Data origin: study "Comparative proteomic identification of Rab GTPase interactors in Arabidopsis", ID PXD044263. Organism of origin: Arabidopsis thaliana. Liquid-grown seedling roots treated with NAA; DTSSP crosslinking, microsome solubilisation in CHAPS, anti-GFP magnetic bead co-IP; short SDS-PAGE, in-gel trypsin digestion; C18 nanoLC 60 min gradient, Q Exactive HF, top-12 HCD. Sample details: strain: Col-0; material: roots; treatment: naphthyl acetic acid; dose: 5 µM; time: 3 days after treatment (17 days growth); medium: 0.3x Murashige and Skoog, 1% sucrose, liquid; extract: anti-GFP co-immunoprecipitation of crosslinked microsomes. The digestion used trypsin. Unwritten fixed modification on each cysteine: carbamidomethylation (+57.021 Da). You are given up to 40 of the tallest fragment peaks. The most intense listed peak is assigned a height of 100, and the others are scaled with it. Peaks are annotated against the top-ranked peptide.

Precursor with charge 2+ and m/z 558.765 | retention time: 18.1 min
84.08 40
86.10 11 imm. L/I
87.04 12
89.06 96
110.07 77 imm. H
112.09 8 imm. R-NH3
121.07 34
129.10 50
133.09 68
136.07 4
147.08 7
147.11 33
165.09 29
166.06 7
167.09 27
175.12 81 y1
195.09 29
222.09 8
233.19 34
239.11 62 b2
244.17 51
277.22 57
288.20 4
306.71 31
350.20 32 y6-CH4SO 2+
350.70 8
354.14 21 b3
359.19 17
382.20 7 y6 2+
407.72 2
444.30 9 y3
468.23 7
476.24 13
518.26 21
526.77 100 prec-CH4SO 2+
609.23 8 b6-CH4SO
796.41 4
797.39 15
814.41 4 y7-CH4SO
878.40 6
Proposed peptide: THDGM(ox)DLRR, probability 0.95
Modifications: oxidation on M5 | Calculated monoisotopic mass: 1115.5142 Da | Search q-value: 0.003 | Stretches of unproven order: T1-H2, G4-D6, L7-R8